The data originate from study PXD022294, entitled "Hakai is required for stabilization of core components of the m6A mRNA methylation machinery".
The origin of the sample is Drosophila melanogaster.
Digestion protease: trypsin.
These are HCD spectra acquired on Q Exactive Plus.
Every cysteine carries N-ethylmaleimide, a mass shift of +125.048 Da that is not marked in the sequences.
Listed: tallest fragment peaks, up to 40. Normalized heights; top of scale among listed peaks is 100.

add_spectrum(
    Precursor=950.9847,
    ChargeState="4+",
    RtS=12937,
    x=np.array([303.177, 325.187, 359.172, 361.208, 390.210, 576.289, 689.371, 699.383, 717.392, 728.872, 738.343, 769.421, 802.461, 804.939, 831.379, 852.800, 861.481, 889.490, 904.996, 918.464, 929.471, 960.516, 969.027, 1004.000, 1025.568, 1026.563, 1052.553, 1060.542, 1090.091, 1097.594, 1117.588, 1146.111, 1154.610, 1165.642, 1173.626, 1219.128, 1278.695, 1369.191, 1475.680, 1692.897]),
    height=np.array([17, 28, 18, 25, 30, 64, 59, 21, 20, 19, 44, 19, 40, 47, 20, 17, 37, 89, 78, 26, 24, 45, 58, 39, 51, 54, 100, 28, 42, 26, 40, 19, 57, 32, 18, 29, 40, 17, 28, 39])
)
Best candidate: AAFSLGGLGSGFANNEEELQSLAQQALAHSSQLIVDK [90%]
Mods: none
Elemental formula: C165H262N46O57
Calculated mass: 3799.9017 Da
Precursor error: +2.1 ppm
Share of listed intensity explained: 54%
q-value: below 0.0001
From protein: Multifunctional protein r (r, P05990)
Residues: 566-602
Organism: Drosophila melanogaster
Marked peaks: 359.17 -> b4-H2O; 361.21 -> y3; 699.38 -> b8-H2O; 717.39 -> b8; 769.42 -> y14^2+; 802.46 -> y7; 804.94 -> y15^2+; 861.48 -> y16^2+; 889.49 -> y8; 905.00 -> y17^2+; 918.46 -> b11; 960.52 -> y18-NH3^2+; 969.03 -> y18^2+; 1025.57 -> y19^2+; 1026.56 -> y9; 1090.09 -> y20^2+; 1097.59 -> y10; 1154.61 -> y21^2+; 1219.13 -> y22^2+; 1475.68 -> b16-H2O